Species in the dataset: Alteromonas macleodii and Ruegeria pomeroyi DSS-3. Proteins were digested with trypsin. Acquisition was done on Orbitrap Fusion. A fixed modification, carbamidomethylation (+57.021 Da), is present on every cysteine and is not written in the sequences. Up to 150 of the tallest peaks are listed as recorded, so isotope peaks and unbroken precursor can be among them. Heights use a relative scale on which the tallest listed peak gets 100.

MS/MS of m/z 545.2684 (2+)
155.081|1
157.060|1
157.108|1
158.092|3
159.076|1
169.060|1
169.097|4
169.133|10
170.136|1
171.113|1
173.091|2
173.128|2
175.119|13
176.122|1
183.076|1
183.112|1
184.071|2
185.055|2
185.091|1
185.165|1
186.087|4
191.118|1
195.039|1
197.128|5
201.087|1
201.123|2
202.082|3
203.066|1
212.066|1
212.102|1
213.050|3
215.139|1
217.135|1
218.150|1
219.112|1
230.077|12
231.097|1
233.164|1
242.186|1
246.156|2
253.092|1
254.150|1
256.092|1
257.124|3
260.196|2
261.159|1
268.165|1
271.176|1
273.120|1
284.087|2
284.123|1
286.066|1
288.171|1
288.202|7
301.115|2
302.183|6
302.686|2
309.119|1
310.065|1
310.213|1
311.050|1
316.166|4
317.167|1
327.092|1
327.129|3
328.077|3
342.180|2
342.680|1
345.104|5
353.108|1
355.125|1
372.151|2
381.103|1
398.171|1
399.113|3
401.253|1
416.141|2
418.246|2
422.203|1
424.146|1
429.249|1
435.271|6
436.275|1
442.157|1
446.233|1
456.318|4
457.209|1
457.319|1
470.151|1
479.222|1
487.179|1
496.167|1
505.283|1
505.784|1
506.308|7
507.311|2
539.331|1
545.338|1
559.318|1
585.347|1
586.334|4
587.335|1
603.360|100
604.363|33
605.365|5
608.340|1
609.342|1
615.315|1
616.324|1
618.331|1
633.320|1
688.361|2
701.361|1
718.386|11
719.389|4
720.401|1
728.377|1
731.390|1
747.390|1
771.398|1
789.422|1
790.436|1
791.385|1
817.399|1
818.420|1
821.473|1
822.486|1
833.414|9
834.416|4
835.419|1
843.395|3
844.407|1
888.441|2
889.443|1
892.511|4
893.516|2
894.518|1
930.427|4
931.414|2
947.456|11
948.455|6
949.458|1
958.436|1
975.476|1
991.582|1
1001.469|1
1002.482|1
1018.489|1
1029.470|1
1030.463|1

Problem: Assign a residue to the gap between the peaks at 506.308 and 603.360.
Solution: Gap: 97.052 | Match: proline (P) | Residue mass: 97.053

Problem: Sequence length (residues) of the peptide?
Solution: Length: 10 residues.

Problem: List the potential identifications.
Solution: AANDDPAFLR
Match confidence: 99%

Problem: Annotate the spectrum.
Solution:
603.360 → y5
604.363 → y5+i
175.119 → y1
230.077 → int. ND
718.386 → y6
947.456 → y8
833.414 → y7
288.202 → y2
506.308 → y4
302.183 → y5²⁺
435.271 → y3
948.455 → y8+i
345.104 → int. NDD
605.365 → y5+2i
834.416 → y7+i
169.097 → int. PA
719.389 → y6+i
186.087 → int. AN
316.166 → int. PAF
586.334 → y5-NH3
930.427 → y8-NH3
202.082 → int. ND-CO
257.124 → b3
158.092 → y1-NH3
301.115 → int. AND
302.686 → y5²⁺+i
372.151 → b4
416.141 → int. ANDD
507.311 → y4+i
418.246 → y3-NH3
271.176 → y2-NH3
233.164 → int. FL-CO
470.151 → b5-NH3
261.159 → int. FL
429.249 → int. PAFL
436.275 → y3+i
949.458 → y8+2i
1001.469 → y9-NH3
1018.489 → y9
355.125 → b4-NH3
284.123 → int. DPA
487.179 → b5
587.335 → y5-NH3+i
835.419 → y7+2i
317.167 → int. PAF+i
191.118 → int. AF-CO
219.112 → int. AF
176.122 → y1+i
442.157 → int. NDDP
701.361 → y6-NH3
157.108 → y1-H2O
Probable co-eluting peptide: LSAEEIAEAR, 2+, precursor 544.78. Ions: b2 201.123, y2 246.156, y4 446.233, y5 559.318, y6 688.361, y7 817.399, y8 888.441, y9 975.476